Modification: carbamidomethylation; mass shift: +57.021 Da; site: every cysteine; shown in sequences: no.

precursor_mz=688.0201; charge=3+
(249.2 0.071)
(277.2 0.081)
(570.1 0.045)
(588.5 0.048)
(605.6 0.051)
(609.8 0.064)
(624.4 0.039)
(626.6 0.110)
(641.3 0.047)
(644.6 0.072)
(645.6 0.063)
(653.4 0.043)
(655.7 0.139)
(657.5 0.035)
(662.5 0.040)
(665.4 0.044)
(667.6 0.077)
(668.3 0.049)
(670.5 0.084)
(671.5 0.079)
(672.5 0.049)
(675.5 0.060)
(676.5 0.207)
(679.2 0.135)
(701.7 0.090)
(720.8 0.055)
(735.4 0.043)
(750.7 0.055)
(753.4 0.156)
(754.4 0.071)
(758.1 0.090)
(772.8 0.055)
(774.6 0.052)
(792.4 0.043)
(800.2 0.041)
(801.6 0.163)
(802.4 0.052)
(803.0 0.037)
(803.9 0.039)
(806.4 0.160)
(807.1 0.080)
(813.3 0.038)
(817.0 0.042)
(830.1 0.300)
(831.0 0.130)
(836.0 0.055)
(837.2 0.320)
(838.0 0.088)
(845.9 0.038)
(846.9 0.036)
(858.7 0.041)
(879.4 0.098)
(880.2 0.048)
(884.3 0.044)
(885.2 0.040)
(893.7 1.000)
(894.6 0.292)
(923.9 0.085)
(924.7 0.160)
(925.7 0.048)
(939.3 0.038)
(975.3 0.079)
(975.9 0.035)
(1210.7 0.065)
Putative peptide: IYIASLLLDHAVECGMTR
How sure: 0.99
Modified residues: only the fixed ones
Precursor mass error: -0.1 ppm
Intensity explained: 42%
Bonds covered: 12 of 17
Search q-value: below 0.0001
Order not shown by the fragments: D9-A11, G15-R18
Fragment assignments:
249.2 → a2
277.2 → b2
588.5 → y10 2+
624.4 → y5
655.7 → b12 2+
701.7 → y12 2+
735.4 → y6-H2O
753.4 → y6
754.4 → y6 13C
758.1 → y13 2+
774.6 → b7
800.2 → b14 2+
801.6 → y14 2+
837.2 → y15 2+
893.7 → y16 2+
975.3 → y17 2+
1210.7 → b11

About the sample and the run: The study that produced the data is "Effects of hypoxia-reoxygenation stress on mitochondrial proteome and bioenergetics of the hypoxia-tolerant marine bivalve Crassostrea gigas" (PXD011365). The sample comes from Magallana gigas. Sample conditions: material: gill mitochondria; extract: phosphoprotein-enriched mitochondrial proteins. Digestion protease: trypsin. The fragment scans are low resolution (about ±0.5 m/z).